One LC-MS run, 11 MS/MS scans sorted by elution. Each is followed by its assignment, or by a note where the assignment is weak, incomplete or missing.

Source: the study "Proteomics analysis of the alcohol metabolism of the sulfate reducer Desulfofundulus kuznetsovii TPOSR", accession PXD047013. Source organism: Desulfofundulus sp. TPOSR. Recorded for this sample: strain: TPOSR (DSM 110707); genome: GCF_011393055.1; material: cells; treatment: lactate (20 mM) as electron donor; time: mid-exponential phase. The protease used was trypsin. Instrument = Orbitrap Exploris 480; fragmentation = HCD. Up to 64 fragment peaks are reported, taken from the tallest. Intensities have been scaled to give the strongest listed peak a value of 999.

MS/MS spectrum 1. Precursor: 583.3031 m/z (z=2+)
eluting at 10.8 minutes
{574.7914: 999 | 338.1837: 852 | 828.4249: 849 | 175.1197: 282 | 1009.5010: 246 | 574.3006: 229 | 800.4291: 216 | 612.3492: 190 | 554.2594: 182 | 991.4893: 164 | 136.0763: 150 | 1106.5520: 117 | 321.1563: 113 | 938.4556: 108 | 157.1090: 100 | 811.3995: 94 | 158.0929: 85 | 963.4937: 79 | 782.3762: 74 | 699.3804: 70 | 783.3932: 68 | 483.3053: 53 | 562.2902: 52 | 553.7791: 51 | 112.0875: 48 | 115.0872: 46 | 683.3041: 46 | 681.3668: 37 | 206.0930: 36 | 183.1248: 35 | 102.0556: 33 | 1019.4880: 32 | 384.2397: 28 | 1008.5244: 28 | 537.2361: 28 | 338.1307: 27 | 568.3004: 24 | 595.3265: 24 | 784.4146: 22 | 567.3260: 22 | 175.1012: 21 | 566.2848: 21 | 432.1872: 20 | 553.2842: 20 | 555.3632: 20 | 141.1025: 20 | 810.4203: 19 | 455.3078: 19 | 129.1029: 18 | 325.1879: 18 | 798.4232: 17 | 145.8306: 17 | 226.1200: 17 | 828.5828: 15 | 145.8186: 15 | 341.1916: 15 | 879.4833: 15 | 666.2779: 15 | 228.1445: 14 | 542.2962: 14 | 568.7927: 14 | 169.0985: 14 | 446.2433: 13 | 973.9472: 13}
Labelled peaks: 175.1197 y1 +R; 338.1837 y2 +Y; 554.2594 y4 +SE; 683.3041 y5 +E; 782.3762 y6 +V; 938.4556 y8 +GV; 1009.5010 y9 +A; 228.1445 b2 +RA; 384.2397 b4 +GV; 483.3053 b5 +V; 612.3492 b6 +E; 699.3804 b7 +S; 828.4249 b8 +E; 991.4893 b9 +Y; 157.1090 y1-18; 158.0929 y1-17; 321.1563 y2-17; 537.2361 y4-17; 666.2779 y5-17; 595.3265 b6-17; 681.3668 b7-18; 341.1916 b7-18(2+); 810.4203 b8-18; 811.3995 b8-17; 455.3078 a5; 800.4291 a8; 963.4937 a9; 574.3006 p-18(2+); 574.7914 p-17(2+); 102.0556 immonium E; 112.0875 immonium R-17; 136.0763 immonium Y
Assignment: RAGVVESEYR
Confidence in the match: confident, 99%
Mass error: +2.5 ppm; Intensity explained: 86%

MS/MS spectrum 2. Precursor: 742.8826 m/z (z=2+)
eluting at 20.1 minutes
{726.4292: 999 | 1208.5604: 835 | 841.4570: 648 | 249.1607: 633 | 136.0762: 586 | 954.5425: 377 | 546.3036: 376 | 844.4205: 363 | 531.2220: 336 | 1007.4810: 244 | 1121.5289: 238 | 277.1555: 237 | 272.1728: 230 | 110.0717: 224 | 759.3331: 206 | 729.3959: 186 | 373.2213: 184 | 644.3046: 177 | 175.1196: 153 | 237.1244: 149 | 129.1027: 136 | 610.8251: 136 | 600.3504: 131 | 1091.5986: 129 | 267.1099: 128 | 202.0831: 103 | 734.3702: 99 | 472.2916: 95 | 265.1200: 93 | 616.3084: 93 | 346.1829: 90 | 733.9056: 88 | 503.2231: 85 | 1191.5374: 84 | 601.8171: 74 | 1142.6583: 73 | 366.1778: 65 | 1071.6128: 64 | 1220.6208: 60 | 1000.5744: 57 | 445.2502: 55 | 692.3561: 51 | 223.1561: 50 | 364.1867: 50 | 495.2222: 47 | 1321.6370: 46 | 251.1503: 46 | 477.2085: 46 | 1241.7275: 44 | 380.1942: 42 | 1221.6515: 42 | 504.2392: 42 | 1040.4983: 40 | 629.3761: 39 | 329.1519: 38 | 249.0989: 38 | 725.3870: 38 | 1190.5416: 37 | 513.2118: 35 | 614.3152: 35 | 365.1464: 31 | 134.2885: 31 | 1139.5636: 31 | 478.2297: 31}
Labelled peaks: 175.1196 y1 +R; 346.1829 y3 +GN; 445.2502 y4 +V; 629.3761 y6 +AL; 726.4292 y7 +P; 841.4570 y8 +D; 954.5425 y9 +I; 1091.5986 y10 +H; 546.3036 y10(2+); 610.8251 y11(2+) +E; 692.3561 y12(2+) +Y; 265.1200 b2 +TY; 531.2220 b4 +EH; 644.3046 b5 +I; 759.3331 b6 +D; 1040.4983 b9 +PAL; 601.8171 y11-18(2+); 513.2118 b4-18; 237.1244 a2; 503.2231 a4; 616.3084 a5; 734.3702 p-17(2+); 223.1561 internal-HI-28; 249.0989 internal-EH-18; 251.1503 internal-HI; 267.1099 internal-EH; 366.1778 internal-HID; 380.1942 internal-EHI; 495.2222 internal-EHID; 110.0717 immonium H; 136.0762 immonium Y
Assignment: TYEHIDPALVGNR
Confidence in the match: confident, 99%
Mass error: +5.9 ppm; Intensity explained: 55%

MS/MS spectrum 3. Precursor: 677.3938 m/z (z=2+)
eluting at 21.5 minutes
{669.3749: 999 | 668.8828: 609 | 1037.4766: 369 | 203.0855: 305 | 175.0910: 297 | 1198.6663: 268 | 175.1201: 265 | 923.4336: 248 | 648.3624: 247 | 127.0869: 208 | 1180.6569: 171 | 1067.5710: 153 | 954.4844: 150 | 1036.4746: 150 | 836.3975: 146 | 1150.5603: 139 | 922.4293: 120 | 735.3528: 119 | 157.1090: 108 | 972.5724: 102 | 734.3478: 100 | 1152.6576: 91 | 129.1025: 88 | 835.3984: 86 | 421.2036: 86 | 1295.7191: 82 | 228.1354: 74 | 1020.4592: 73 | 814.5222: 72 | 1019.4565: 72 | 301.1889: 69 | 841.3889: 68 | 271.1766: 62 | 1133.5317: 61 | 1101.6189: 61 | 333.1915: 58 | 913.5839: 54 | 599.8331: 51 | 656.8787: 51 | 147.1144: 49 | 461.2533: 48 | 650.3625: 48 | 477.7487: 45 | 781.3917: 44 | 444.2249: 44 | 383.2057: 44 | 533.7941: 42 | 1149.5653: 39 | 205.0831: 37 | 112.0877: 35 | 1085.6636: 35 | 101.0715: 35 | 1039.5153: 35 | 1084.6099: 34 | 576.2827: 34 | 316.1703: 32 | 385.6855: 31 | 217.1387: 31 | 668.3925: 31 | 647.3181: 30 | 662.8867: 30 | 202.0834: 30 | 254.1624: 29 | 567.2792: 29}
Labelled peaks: 175.1201 y1 +R; 650.3625 y5; 1084.6099 y9; 533.7941 b9(2+); 157.1090 y1-18; 271.1766 y2-17; 1067.5710 y9-17; 1180.6569 y10-17; 461.2533 b8-17(2+); 668.3925 p-18(2+); 668.8828 p-17(2+); 101.0715 immonium Q; 112.0877 immonium R-17
Assignment: RLSPHISFQIR
Confidence in the match: fairly confident, 90%
Mass error: +3.9 ppm; Intensity explained: 22%
Likely co-fragmented peptide: AMINSTSADQWK/2 at m/z 676.32, with 147.1144 y1; 203.0855 b2; 316.1703 b3; 333.1915 y2; 647.3181 y5; 734.3478 y6; 835.3984 y7; 922.4293 y8; 1036.4746 y9

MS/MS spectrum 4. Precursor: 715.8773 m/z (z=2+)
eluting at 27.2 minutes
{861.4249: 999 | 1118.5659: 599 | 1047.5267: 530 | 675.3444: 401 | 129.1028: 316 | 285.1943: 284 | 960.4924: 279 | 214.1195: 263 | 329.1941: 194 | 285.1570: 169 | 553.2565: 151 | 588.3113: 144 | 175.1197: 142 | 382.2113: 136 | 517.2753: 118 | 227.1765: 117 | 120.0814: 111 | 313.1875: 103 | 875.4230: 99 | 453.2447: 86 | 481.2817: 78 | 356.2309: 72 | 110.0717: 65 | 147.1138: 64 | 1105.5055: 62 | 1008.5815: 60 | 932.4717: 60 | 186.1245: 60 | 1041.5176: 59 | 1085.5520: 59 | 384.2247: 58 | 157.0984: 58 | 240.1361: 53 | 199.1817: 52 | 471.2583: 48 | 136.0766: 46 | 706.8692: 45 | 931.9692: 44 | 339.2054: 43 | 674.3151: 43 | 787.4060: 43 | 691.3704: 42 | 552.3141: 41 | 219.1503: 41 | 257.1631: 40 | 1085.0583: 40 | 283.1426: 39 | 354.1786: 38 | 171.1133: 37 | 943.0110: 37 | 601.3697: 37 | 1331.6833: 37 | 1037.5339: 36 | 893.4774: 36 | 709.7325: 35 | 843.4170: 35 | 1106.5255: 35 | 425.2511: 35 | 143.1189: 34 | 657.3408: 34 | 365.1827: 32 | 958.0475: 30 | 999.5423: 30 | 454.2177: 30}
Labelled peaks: 175.1197 y1 +R; 517.2753 y5; 588.3113 y6 +A; 675.3444 y7 +S; 861.4249 y8 +W; 960.4924 y9 +V; 1047.5267 y10 +S; 1118.5659 y11 +A; 1331.6833 y14 +GGV; 157.0984 b2 +VG; 214.1195 b3 +G; 313.1875 b4 +V; 384.2247 b5 +A; 471.2583 b6 +S; 657.3408 y7-18; 843.4170 y8-18; 453.2447 b6-18; 552.3141 b7-18; 129.1028 a2; 186.1245 a3; 285.1943 a4; 356.2309 a5; 706.8692 p-18(2+); 143.1189 internal-VA-28; 171.1133 internal-VA; 285.1570 internal-GGVA
Assignment: VGGVASVWSAGGVER
Confidence in the match: confident, 99%
Mass error: +6.1 ppm; Intensity explained: 69%

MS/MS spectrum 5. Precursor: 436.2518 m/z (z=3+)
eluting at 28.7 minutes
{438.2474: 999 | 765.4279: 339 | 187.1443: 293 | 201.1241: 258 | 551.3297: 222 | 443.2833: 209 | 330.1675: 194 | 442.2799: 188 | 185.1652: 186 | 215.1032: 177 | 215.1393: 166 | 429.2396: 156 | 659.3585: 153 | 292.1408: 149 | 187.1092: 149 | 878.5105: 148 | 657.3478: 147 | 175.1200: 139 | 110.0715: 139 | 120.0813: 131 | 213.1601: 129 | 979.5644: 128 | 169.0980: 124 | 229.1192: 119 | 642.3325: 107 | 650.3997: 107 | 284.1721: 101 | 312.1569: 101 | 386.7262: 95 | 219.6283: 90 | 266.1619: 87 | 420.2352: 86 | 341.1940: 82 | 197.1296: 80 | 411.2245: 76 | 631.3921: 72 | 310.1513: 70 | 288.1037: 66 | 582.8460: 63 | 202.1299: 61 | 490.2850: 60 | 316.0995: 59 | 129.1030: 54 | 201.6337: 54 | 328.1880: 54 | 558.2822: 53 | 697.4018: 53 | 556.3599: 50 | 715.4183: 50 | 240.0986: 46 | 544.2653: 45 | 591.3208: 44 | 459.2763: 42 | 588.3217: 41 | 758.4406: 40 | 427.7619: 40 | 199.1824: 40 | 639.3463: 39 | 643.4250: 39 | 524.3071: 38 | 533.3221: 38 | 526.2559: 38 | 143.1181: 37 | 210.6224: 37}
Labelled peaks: 284.1721 y2 +HK; 341.1940 y3 +G; 438.2474 y4 +P; 219.6283 y4(2+); 551.3297 y5 +L; 650.3997 y6 +V; 765.4279 y7 +D; 878.5105 y8 +L; 979.5644 y9 +T; 490.2850 y9(2+); 215.1032 b2 +VD; 328.1880 b3 +I; 429.2396 b4 +T; 657.3478 b6 +LD; 129.1030 y1-18; 266.1619 y2-18; 420.2352 y4-18; 411.2245 b4-18; 524.3071 b5-18; 187.1092 a2; 185.1652 internal-VL-28; 187.1443 internal-IT-28; 197.1296 internal-IT-18; 201.1241 internal-DI-28; 213.1601 internal-VL; 215.1393 internal-IT; 229.1192 internal-DI; 292.1408 internal-PGH; 312.1569 internal-DIT-18; 330.1675 internal-DIT; 110.0715 immonium H; 202.1299 internal-DI-28 M+1
Assignment: VDITLDVLPGHK
Confidence in the match: confident, 99%
Mass error: +3.3 ppm; Intensity explained: 69%

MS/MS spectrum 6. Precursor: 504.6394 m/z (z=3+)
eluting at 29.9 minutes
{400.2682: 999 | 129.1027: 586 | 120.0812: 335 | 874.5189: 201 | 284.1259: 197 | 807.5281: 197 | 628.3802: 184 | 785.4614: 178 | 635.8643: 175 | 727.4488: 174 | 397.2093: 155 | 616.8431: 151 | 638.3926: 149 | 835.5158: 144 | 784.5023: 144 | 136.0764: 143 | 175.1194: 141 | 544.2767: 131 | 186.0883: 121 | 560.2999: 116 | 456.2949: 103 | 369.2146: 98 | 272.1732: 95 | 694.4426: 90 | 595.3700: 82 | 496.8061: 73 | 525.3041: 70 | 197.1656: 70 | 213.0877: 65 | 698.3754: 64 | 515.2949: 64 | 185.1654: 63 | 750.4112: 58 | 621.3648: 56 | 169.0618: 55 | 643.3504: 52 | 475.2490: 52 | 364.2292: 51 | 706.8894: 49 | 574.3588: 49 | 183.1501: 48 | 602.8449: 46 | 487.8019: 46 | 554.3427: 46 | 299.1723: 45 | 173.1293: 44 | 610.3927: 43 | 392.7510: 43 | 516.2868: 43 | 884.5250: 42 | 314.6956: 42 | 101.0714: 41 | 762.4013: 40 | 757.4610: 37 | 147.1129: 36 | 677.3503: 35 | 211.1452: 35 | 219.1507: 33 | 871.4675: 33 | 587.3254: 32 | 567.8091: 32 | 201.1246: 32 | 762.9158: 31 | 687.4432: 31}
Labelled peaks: 147.1129 y1 +K; 400.2682 y3 +PR; 515.2949 y4 +D; 628.3802 y5 +I; 314.6956 y5(2+); 727.4488 y6 +V; 364.2292 y6(2+); 874.5189 y7 +F; 635.8643 y11(2+); 525.3041 b5; 638.3926 b6 +L; 785.4614 b7 +F; 884.5250 b8 +V; 129.1027 y1-18; 621.3648 b6-17; 610.3927 a6; 757.4610 a7; 183.1501 internal-LP-28; 211.1452 internal-LP; 213.0877 internal-PD; 284.1259 internal-PDA; 397.2093 internal-LPDA; 544.2767 internal-PDALF; 643.3504 internal-PDALFV; 120.0812 immonium F
Assignment: KLPDALFVIDPRK
Confidence in the match: confident, 99%
Mass error: +6.1 ppm; Intensity explained: 59%

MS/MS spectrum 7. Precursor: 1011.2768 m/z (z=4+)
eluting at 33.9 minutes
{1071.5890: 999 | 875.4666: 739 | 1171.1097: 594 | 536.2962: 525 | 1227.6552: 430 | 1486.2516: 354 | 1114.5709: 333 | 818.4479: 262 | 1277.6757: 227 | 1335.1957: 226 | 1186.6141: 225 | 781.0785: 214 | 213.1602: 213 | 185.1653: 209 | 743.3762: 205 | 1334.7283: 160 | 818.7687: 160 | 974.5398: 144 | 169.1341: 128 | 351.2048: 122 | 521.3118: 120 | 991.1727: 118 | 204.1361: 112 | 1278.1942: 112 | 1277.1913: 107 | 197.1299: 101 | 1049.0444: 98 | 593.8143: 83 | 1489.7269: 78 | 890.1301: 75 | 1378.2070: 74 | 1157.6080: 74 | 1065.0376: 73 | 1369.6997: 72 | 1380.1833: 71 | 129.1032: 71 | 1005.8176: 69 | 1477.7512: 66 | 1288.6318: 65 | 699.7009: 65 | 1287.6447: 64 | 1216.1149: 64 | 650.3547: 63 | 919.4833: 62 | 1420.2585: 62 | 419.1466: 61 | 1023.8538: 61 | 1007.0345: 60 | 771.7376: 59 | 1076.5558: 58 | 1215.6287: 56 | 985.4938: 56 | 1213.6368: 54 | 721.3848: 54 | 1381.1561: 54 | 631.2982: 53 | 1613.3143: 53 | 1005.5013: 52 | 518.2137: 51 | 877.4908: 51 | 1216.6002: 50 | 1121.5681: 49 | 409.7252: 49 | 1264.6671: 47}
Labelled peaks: 204.1361 y2 +GK; 351.2048 y3 +F; 521.3118 y5 +GL; 650.3547 y6 +E; 721.3848 y7 +A; 818.4479 y8 +P; 409.7252 y8(2+); 875.4666 y9 +G; 974.5398 y10 +V; 1071.5890 y11 +P; 536.2962 y11(2+); 1186.6141 y12 +D; 593.8143 y12(2+); 1287.6447 y13 +T; 1489.7269 y15 +DS; 213.1602 b2 +VI; 1049.0444 b18(2+); 699.7009 b18(3+); 1114.5709 b19(2+) +M; 743.3762 b19(3+); 1171.1097 b20(2+) +I; 781.0785 b20(3+); 1227.6552 b21(2+) +I; 818.7687 b21(3+); 1277.1913 b22(2+) +V; 890.1301 b23(3+) +D; 1378.2070 b24(2+) +S; 1486.2516 b26(2+) +TD; 991.1727 b26(3+); 129.1032 y1-18; 1369.6997 b24-17(2+); 1477.7512 b26-17(2+); 185.1653 a2; 1007.0345 p-17(4+); 169.1341 internal-PV-28; 197.1299 internal-PV; 419.1466 internal-DSTD
Assignment: VIVDDGIKHVKENRNTYDMIIVDSTDPVGPAEGLFGK
Confidence in the match: confident, 99%
Mass error: +6.5 ppm; Intensity explained: 78%

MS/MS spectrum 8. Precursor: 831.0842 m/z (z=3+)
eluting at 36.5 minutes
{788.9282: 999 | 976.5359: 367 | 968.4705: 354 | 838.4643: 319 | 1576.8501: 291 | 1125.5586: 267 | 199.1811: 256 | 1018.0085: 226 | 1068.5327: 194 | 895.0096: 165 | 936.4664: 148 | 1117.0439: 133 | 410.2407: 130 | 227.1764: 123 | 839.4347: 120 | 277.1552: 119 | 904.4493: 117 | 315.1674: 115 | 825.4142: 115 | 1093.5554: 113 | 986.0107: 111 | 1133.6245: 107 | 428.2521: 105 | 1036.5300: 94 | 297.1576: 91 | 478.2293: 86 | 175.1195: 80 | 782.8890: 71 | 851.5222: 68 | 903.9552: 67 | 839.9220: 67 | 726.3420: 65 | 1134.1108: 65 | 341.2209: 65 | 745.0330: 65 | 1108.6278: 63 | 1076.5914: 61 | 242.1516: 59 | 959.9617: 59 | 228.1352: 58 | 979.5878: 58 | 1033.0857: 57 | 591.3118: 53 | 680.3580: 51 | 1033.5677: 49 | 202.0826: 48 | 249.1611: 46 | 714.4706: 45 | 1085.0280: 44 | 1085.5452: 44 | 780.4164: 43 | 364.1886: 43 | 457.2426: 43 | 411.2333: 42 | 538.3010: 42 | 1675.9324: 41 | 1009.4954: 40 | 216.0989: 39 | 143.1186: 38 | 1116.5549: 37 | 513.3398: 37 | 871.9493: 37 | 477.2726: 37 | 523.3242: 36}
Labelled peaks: 175.1195 y1 +R; 680.3580 y5; 726.3420 y11(2+); 782.8890 y12(2+) +I; 839.4347 y13(2+) +L; 903.9552 y14(2+) +E; 968.4705 y15(2+) +E; 1018.0085 y16(2+) +V; 1068.5327 y17(2+) +T; 1125.5586 y18(2+) +N; 242.1516 b3 +AGI; 457.2426 b5 +NT; 871.9493 y14-64(2+); 959.9617 y15-17(2+); 986.0107 y16-64(2+); 1009.4954 y16-17(2+); 1036.5300 y17-64(2+); 1093.5554 y18-64(2+); 1116.5549 y18-18(2+); 1117.0439 y18-17(2+); 538.3010 b6-18; 839.9220 b15-18(2+); 825.4142 p-17(3+); 297.1576 internal-NTV-18; 315.1674 internal-NTV; 904.4493 y14(2+) M+1
Assignment: AGINTVEELIQRNEEDM[Oxidation]MKVR
Confidence in the match: tentative, 50%
Also possible: AGINTVEELIQRNEEDMM[Oxidation]KVR - tentative, 45%
Likely co-fragmented peptide: LINSLYIVPEELEQHNLKLAR/3 at m/z 831.47, with 227.1764 b2; 341.2209 b3; 428.2521 b4; 714.4706 y6; 851.5222 y7; 979.5878 y8; 1108.6278 y9; 1576.8501 y13; 1675.9324 y14

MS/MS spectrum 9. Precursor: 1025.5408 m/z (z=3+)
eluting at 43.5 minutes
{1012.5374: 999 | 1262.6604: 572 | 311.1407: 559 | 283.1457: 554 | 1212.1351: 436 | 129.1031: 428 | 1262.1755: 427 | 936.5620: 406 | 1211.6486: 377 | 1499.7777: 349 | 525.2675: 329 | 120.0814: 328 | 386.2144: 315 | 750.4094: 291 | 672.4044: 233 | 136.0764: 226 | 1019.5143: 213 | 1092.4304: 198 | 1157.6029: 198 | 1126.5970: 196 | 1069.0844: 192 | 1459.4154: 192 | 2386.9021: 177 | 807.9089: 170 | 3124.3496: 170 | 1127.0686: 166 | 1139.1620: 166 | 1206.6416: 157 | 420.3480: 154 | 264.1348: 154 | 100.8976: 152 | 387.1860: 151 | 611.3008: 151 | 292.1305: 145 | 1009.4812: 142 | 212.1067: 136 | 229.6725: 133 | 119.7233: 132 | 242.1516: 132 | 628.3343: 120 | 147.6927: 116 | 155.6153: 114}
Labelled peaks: 386.2144 y3 +PNR; 936.5620 y8; 1499.7777 y13; 750.4094 y13(2+); 807.9089 y14(2+) +D; 1012.5374 y18(2+); 1069.0844 y19(2+) +I; 1126.5970 y20(2+) +D; 1211.6486 y22(2+) +GL; 1262.1755 y23(2+) +T; 311.1407 b2 +YF; 283.1457 a2; 1019.5143 p-18(3+); 242.1516 internal-LQ; 525.2675 internal-PQAID; 120.0814 immonium F; 136.0764 immonium Y
Assignment: YFLQTGLDIPQAIDPVDHDPIQIVPNR
Confidence in the match: fairly confident, 90%
Mass error: +4.3 ppm; Intensity explained: 55%

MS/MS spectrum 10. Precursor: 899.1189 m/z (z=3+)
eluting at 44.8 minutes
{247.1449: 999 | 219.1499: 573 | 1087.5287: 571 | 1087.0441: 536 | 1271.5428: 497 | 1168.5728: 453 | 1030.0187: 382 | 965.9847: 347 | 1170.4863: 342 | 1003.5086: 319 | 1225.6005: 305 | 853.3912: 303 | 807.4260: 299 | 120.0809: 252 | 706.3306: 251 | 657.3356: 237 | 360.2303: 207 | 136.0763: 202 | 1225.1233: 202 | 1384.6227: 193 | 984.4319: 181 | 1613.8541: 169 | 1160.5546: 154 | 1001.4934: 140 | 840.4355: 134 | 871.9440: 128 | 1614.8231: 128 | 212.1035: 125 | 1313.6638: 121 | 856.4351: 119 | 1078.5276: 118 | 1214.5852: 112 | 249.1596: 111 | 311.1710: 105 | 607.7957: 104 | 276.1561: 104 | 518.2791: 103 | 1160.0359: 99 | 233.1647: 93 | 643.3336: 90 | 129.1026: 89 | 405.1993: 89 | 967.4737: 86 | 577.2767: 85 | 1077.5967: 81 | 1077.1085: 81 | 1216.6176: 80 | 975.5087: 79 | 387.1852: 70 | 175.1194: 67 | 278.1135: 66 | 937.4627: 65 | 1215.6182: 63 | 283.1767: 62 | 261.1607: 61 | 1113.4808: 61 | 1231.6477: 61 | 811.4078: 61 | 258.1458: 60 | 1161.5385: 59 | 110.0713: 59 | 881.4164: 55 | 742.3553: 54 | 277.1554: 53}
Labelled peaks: 276.1561 y2 +EK; 405.1993 y3 +E; 518.2791 y4 +L; 706.3306 y6 +GM; 1231.6477 y10; 1613.8541 y13 +PWV; 807.4260 y13(2+); 871.9440 y14(2+) +E; 937.4627 y15(2+) +M; 965.9847 y16(2+) +G; 1001.4934 y17(2+) +A; 1030.0187 y18(2+) +G; 1087.0441 y19(2+) +N; 1168.5728 y20(2+) +Y; 1225.1233 y21(2+) +I; 247.1449 b2 +VF; 360.2303 b3 +I; 129.1026 y1-18; 258.1458 y2-18; 387.1852 y3-18; 1313.6638 y11-17; 657.3356 y11-17(2+); 1078.5276 y19-17(2+); 1160.0359 y20-17(2+); 1161.5385 b11-18; 219.1499 a2; 233.1647 internal-FI-28; 249.1596 internal-IY-28; 261.1607 internal-FI; 277.1554 internal-IY; 278.1135 internal-YN; 120.0809 immonium F; 136.0763 immonium Y
Assignment: VFIYNGAGMEPWVQRQLGMLEEK
Confidence in the match: confident, 99%
Mass error: +1.9 ppm; Intensity explained: 59%
Likely co-fragmented peptide: LSHLGFGQYPNVITGEMFEEMAAR/3 at m/z 899.77, with 175.1194 y1; 577.2767 y5; 840.4355 b8; 853.3912 y7; 984.4319 y8; 1003.5086 b9; 1113.4808 y9; 1271.5428 y11; 1384.6227 y12

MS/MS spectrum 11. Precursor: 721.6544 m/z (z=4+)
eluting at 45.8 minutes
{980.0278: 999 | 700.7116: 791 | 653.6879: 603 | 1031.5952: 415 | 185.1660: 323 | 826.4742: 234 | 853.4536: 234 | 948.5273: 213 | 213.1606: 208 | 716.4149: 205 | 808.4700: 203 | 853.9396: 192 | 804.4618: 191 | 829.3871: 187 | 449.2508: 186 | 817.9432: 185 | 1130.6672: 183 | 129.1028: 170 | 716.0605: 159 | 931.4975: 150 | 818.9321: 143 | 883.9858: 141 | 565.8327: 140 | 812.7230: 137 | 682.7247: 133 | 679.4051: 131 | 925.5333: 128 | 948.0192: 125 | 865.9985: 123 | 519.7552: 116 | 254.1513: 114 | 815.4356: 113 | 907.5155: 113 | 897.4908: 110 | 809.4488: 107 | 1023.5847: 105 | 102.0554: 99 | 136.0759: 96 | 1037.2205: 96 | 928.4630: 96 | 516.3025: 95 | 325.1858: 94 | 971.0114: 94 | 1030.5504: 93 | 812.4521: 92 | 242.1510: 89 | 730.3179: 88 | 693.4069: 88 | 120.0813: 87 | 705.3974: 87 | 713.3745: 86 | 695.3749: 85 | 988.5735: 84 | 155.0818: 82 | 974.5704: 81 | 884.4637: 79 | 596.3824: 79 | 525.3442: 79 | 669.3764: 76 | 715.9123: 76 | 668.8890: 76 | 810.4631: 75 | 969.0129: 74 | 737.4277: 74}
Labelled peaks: 705.3974 y6; 804.4618 y7 +V; 974.5704 y9 +GI; 1031.5952 y10 +G; 516.3025 y10(2+); 1130.6672 y11 +V; 565.8327 y11(2+); 715.9123 y15(2+); 817.9432 y17(2+) +GM[Oxidation]; 853.4536 y18(2+) +A; 931.4975 y20(2+) +GV; 980.0278 y21(2+) +P; 653.6879 y21(3+); 213.1606 b2 +VI; 525.3442 b6; 596.3824 b7 +A; 826.4742 b9 +TE; 925.5333 b10 +V; 129.1028 y1-18; 971.0114 y21-18(2+); 679.4051 b8-18; 808.4700 b9-18; 907.5155 b10-18; 185.1660 a2; 155.0818 internal-PG; 242.1510 internal-IAG; 254.1513 internal-VPG; 325.1858 internal-PGVA; 102.0554 immonium E
Assignment: VIAGLAATEVPGVAGM[Oxidation]SGGVVGGIVEMLGKK
Confidence in the match: fairly confident, 90%
Mass error: +9.5 ppm; Intensity explained: 55%